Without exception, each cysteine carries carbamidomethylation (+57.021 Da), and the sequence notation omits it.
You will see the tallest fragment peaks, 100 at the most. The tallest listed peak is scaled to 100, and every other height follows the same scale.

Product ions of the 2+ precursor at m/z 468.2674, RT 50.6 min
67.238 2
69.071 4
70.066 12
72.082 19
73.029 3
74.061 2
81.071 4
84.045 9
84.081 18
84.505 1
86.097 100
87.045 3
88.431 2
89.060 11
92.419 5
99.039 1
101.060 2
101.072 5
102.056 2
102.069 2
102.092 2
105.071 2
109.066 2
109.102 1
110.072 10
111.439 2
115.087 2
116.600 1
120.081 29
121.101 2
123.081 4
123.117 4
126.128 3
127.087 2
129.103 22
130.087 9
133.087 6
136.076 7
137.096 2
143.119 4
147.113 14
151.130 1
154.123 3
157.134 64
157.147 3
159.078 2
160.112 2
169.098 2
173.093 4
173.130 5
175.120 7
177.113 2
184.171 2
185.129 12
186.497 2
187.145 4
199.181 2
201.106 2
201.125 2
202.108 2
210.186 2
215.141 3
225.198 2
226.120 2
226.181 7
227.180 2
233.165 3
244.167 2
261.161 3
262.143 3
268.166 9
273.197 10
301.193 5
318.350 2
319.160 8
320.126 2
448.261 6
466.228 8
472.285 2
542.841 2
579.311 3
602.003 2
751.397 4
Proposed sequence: AIATLFGDK
ID confidence: 0.99
Runners-up: n/a
Modified residues: none
Chemical formula: C43H70N10O13
Cleavages seen: 6 of 8
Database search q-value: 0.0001
Species: Cavia porcellus
Neutral mass: 934.520 Da
Annotation: 86.097 = L/I immonium; 157.134 = a2; 120.081 = F immonium; 129.103 = y1-18; 84.081 = K-17 immonium; 147.113 = y1; 185.129 = b2; 130.087 = y1-17; 319.160 = y3; 466.228 = y4; 187.145 = int TL-28; 173.093 = int AT; 751.397 = y7; 262.143 = y2; 261.161 = int LF; 233.165 = int LF-28; 215.141 = int TL; 579.311 = y5; 74.061 = T immonium; 320.126 = int FGD

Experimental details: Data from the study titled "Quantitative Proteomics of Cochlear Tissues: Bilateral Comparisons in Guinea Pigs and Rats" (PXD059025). Species in the dataset: Rattus norvegicus and Cavia porcellus. Sample conditions: run type: fraction series; material: cochlea (whole tissue); health: healthy; extract: SDS-PAGE in-gel trypsin digest; fraction: gel slice 4. enzyme=trypsin. Instrument: Q Exactive; fragmentation: HCD.